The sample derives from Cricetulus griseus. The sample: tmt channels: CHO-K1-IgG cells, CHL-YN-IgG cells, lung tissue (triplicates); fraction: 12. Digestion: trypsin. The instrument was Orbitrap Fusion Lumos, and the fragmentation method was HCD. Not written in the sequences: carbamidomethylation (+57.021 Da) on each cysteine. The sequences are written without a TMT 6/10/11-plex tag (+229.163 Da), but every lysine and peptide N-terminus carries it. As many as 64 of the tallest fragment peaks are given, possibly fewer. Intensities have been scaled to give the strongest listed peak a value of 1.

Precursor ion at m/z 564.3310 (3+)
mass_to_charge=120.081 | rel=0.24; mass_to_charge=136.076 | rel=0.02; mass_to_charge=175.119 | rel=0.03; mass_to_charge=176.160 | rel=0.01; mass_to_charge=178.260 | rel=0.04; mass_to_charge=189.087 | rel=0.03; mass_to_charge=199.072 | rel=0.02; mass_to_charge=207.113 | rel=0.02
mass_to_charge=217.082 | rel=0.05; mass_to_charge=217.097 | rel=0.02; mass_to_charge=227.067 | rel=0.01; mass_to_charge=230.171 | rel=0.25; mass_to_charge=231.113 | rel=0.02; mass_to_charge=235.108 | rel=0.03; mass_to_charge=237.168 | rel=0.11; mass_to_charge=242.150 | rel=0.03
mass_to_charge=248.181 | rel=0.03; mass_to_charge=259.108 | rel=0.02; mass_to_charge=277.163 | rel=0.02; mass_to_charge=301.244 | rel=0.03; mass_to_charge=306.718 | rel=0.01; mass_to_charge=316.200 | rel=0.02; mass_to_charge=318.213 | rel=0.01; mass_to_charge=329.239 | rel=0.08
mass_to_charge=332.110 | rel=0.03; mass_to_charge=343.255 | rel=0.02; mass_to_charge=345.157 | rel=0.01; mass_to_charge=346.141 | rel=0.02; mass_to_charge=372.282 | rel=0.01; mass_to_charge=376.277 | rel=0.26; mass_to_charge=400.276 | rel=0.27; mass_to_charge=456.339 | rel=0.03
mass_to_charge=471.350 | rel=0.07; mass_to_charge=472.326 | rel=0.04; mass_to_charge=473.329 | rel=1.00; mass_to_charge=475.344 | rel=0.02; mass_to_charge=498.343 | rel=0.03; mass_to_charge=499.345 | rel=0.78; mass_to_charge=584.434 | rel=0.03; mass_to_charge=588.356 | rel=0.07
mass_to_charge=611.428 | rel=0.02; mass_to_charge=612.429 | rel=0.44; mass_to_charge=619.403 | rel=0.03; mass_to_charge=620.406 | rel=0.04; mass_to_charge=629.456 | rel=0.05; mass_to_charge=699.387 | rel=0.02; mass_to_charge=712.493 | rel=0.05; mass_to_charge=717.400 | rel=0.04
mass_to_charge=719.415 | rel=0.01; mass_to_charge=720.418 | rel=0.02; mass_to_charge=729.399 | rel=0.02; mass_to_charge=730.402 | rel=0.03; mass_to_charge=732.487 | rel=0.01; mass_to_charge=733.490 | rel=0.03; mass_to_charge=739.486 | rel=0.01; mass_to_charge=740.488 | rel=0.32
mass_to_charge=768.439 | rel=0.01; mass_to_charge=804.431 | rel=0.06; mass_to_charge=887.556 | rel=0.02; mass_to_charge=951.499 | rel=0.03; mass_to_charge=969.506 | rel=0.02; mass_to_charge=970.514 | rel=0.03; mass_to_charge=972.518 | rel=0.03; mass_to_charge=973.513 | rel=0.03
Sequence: VAVIQFSEDPK, probability 99%
PTMs: only the fixed ones; Error: +0.3 ppm; Explained intensity: 84%; Order not shown by the fragments: none
What each peak is: 120.081: immonium F, 189.087: int SE-CO, 199.072: int SE-H2O, 207.113: int FS-CO, 217.082: int SE, 217.097: int FS-H2O, 230.171: cleaved tag, 235.108: int FS, 237.168: y(2)++, 242.150: int IQ, 301.244: a(1)+, 329.239: b(1)+, 332.110: int SED, 372.282: a(2)+, 376.277: y(1)+, 400.276: b(2)+, 471.350: a(3)+, 473.329: y(2)+, 499.345: b(3)+, 584.434: a(4)+, 588.356: y(3)+, 612.429: b(4)+, 699.387: y(4)-H2O+, 712.493: a(5)+, 717.400: y(4)+, 740.488: b(5)+, 804.431: y(5)+, 887.556: b(6)+, 951.499: y(6)+